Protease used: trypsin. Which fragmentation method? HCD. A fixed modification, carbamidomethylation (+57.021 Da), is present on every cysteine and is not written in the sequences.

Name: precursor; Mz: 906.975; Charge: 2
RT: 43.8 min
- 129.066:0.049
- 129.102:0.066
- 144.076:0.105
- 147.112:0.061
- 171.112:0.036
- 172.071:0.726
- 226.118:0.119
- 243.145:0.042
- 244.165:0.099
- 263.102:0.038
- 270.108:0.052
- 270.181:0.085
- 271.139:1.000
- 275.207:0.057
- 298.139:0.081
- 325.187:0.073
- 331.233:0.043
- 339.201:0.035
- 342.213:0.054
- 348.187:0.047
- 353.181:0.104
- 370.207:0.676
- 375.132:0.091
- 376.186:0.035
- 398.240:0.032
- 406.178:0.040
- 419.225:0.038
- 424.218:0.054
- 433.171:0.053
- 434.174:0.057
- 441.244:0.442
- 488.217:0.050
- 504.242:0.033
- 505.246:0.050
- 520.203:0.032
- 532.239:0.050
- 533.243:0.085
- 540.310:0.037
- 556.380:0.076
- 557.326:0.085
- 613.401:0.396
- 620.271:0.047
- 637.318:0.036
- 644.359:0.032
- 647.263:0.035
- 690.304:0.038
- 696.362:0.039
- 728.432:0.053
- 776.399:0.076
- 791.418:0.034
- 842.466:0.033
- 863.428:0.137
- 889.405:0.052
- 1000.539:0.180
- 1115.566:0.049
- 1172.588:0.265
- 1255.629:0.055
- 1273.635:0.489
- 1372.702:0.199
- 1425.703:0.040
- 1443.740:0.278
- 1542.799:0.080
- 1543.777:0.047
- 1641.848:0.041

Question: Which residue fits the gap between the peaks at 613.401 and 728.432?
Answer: The gap amounts to 115.031; the matching residue is aspartate (D) at residue mass 115.027.

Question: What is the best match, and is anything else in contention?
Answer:
1. (carb)-QVVAVTGDGTNDGPALKK (almost certain)

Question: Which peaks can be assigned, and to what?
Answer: y1-H2O = 129.102, a1 = 144.076, y1 = 147.112, int(VA) = 171.112, b1 = 172.071, int(GPA) = 226.118, a2 = 243.145, int(DGP) = 270.108, int(VVA) = 270.181, b2 = 271.139, y2 = 275.207, int(GPAL) = 339.201, a3 = 342.213, b3-NH3 = 353.181, b3 = 370.207, b4-NH3 = 424.218, b4 = 441.244, b5 = 540.310, y5 = 556.380, y6 = 613.401, y13++ = 637.318, y7 = 728.432, y8 = 842.466, y10 = 1000.539, y11 = 1115.566, y12 = 1172.588, y13-H2O = 1255.629, y13 = 1273.635, y14 = 1372.702, y15 = 1443.740, y16 = 1542.799

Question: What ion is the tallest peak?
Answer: For m/z 271.139, the assignment is b2: the first 2 residues (QV), charge 1+.